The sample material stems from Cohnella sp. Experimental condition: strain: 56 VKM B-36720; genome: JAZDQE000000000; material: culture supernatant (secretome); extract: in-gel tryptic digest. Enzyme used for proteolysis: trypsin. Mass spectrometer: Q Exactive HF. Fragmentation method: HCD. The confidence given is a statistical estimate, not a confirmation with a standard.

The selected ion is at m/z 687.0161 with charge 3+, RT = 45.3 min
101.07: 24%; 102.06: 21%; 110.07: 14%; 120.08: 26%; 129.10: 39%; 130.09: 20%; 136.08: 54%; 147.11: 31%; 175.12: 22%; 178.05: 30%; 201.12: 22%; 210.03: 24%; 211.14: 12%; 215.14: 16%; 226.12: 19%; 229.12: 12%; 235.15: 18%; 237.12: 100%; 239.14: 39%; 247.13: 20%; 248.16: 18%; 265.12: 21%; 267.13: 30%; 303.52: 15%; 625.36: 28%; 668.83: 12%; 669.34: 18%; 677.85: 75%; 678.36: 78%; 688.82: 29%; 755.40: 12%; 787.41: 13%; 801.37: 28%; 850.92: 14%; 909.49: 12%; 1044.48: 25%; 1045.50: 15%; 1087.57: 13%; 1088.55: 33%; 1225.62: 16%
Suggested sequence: TYNATIGIATENGQPMHLK [60%]
Precursor neutral mass: 2058.026 Da
Annotation: 101.07 is Q immonium; 102.06 is E immonium; 110.07 is H immonium; 129.10 is y1-18; 130.09 is y1-17; 136.08 is Y immonium; 147.11 is y1; 237.12 is a2; 265.12 is b2; 625.36 is y5; 1225.62 is y11